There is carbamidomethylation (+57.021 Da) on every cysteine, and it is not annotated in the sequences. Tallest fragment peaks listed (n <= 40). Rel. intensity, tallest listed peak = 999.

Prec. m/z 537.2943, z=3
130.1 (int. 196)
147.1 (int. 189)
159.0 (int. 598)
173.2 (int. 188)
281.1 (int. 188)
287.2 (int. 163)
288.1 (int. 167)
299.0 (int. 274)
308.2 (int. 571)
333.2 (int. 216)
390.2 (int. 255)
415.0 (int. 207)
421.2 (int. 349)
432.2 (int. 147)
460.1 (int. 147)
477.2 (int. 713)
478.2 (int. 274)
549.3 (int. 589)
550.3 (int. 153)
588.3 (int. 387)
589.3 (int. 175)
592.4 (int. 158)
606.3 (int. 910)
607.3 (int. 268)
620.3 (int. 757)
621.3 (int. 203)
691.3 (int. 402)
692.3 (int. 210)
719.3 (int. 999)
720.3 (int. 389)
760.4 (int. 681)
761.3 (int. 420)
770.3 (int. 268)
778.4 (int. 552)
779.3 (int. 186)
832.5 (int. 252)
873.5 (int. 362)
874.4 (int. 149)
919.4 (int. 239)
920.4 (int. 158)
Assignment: AVHIQAASLLESGWK
Confidence in the match: confident, 99%
Runners-up: none
Modified residues: none
Elemental formula: C73H116N20O21
Theoretical neutral mass: 1608.8624 Da
Mass error: -0.8 ppm
Species: Trichodesmium erythraeum
Fragment annotation:
y1: 147.1
y2: 333.2
y3: 390.2
y4: 477.2
y5: 606.3
y6: 719.3
y7: 832.5
y8: 919.4
y14 2+: 770.3
b3: 308.2
b4: 421.2
b5: 549.3
b6: 620.3
b7: 691.3
b8: 778.4
y1-NH3: 130.1
y5-H2O: 588.3
b8-H2O: 760.4
b9-H2O: 873.5
a6: 592.4
y8 2+ or y4-NH3: 460.1
imm W: 159.0
y4 M+1: 478.2
b5 M+1: 550.3
y5-H2O M+1: 589.3
y5 M+1: 607.3
b6 M+1: 621.3
b7 M+1: 692.3
b8-H2O M+1: 761.3
b8 M+1: 779.3
b9-H2O M+1: 874.4
y8 M+1: 920.4

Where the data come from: The sample is from Trichodesmium erythraeum IMS101. Digestion protease: trypsin. The measurements were made on Orbitrap Fusion. Fragment tolerance: 0.5 m/z.